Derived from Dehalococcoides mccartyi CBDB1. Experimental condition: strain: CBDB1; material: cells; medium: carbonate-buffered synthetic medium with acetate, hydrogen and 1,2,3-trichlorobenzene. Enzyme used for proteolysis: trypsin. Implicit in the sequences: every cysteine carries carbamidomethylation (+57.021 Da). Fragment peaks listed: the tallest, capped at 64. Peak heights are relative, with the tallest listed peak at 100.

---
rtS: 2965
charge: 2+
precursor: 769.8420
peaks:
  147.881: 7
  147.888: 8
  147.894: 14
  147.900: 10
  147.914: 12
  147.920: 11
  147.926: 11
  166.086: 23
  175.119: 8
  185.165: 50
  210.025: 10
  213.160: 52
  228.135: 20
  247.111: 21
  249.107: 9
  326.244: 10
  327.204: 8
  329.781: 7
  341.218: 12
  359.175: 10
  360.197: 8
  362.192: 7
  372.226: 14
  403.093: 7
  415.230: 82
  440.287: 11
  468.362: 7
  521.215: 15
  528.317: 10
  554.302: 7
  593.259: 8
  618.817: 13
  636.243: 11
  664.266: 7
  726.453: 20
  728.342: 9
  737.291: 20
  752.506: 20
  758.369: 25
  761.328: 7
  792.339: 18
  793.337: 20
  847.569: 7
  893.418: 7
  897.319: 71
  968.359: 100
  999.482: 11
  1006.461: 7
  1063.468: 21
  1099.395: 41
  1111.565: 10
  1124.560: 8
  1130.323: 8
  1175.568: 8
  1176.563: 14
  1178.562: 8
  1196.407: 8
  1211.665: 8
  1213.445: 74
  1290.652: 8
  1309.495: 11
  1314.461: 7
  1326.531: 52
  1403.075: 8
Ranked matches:
1. IVINMACTDCGER (prob. 0.99)
Elemental formula: C60H103N19O22S3 | Calculated monoisotopic mass: 1537.6687 Da | Precursor error: +0.5 ppm | Intensity explained: 51% | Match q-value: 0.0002 | Source protein: Large ribosomal subunit protein bL33 (rpmG, Q3ZXX4) | Location: 9-21 | Order not fixed by the main ion series: I1-V2, C10-E12
Peak assignments:
m/z 175.119: y1
m/z 185.165: a2
m/z 213.160: b2
m/z 228.135: internal IN
m/z 326.244: b3
m/z 327.204: internal VIN
m/z 359.175: internal INM
m/z 440.287: b4
m/z 521.215: y4
m/z 554.302: b5-NH3
m/z 636.243: y5
m/z 737.291: y6
m/z 761.328: parent-NH3++
m/z 897.319: y7
m/z 968.359: y8
m/z 1099.395: y9
m/z 1196.407: y10-NH3
m/z 1213.445: y10
m/z 1309.495: y11-NH3
m/z 1326.531: y11